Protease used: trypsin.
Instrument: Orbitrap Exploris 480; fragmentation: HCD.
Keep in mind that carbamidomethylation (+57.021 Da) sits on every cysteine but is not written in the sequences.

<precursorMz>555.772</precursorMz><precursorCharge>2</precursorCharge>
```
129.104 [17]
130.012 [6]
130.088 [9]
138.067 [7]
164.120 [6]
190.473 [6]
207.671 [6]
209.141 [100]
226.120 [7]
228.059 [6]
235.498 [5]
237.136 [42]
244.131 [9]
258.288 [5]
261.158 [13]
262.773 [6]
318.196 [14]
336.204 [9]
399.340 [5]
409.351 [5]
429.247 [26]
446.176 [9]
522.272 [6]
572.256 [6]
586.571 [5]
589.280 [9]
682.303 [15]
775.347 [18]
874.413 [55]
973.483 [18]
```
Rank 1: HVVGECPANK
Reliability: near certain, 99%
Next best: none in contention
Elemental formula: C46H75N15O15S
Share of listed intensity explained: 83%
Precursor neutral mass: 1109.529 Da
Ion assignments: y1-18 129.10 | y1-17 130.09 | a2 209.14 | b2 237.14 | y2-17 244.13 | y2 261.16 | b3-18 318.20 | b3 336.20 | y4 429.25 | internal-VGEC 446.18 | b5 522.27 | y5-17 572.26 | y5 589.28 | b6 682.30 | y7 775.35 | y8 874.41 | y9 973.48